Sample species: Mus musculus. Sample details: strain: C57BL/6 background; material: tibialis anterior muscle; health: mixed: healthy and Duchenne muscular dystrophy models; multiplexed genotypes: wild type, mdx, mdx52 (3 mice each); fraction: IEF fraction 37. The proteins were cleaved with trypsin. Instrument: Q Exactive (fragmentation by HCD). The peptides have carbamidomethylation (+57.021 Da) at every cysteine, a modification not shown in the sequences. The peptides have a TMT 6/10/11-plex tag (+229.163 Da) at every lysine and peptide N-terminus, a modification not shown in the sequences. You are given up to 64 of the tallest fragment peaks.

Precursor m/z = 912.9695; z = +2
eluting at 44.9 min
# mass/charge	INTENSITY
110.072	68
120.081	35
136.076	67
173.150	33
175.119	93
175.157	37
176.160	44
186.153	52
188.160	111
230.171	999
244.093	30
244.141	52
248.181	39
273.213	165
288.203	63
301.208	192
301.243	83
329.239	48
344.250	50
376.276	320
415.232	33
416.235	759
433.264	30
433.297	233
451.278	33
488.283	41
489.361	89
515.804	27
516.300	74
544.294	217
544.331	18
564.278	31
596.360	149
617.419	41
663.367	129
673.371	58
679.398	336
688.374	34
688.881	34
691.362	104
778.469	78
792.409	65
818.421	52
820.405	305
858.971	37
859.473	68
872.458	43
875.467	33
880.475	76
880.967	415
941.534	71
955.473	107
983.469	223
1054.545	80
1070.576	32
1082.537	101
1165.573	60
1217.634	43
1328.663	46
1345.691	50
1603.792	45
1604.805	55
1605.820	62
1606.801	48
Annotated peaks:
230.17: cleaved tag
416.24: b2
880.97: p-CH4SO++
679.40: y4-CH4SO
376.28: y1
820.41: b5
433.30: y2
983.47: b6
544.29: b3
301.21: b1
273.21: a1
596.36: y3
663.37: a4
955.47: a6
691.36: b4
1082.54: b7
1054.55: a7
778.47: y5-CH4SO
516.30: a3
941.53: y6-CH4SO
136.08: Imm-Y
792.41: a5
1165.57: b8-CH4SO
1217.63: y8-CH4SO
120.08: Imm-F
1070.58: y7-CH4SO
244.09: int DQ
Peptide call: ADQFEYVM[+15.9949]YGK
Estimated confidence: 99%
Modified residues: oxidation on M8; Formula: C78[13C]8H127N15[15N]2O24S; Calculated monoisotopic mass: 1823.9170 Da; Mass error: +4.1 ppm; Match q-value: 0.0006; Protein match: DNA-directed RNA polymerases I, II, and III subunit RPABC3 (Polr2h, Q923G2); Residues: 85-95